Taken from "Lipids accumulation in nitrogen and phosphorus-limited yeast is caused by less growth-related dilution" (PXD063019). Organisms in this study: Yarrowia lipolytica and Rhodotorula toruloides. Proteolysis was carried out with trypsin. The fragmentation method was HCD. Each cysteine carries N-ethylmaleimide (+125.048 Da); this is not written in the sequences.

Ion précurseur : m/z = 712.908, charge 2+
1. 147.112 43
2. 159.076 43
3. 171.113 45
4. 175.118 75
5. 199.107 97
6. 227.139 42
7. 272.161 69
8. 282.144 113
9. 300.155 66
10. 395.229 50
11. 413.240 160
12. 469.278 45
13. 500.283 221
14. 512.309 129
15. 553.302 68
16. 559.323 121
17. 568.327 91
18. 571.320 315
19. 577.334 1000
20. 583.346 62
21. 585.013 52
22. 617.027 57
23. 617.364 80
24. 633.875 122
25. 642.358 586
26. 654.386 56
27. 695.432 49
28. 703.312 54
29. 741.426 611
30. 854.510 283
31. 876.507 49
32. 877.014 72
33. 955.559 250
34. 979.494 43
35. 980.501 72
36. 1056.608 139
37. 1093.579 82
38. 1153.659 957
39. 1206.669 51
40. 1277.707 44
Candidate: SAIPTTLVAAPVER - 99%
PTMs: none | Theoretical neutral mass: 1423.8035 Da | Share of listed intensity explained: 75% | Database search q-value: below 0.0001 | Cleavage: one end was not made by the enzyme | Order taken from the database: S1-A2, T6-L7, P11-E13
Fragment ions: y1+ 175.118, y4+ 500.283, y6+ 642.358, y7+ 741.426, y9+ 955.559, y10+ 1056.608, y11+ 1153.659, y11++ 577.334, y12++ 633.875, b2+ 159.076, b3+ 272.161, y9-H2O++ 469.278, y11-H2O++ 568.327, b6-H2O+ 553.302, internal VA 171.113, internal PT 199.107, internal PTT-H2O 282.144, internal PTT 300.155, internal IPTT 413.240, internal PTTLV 512.309, internal PTTLVA 583.346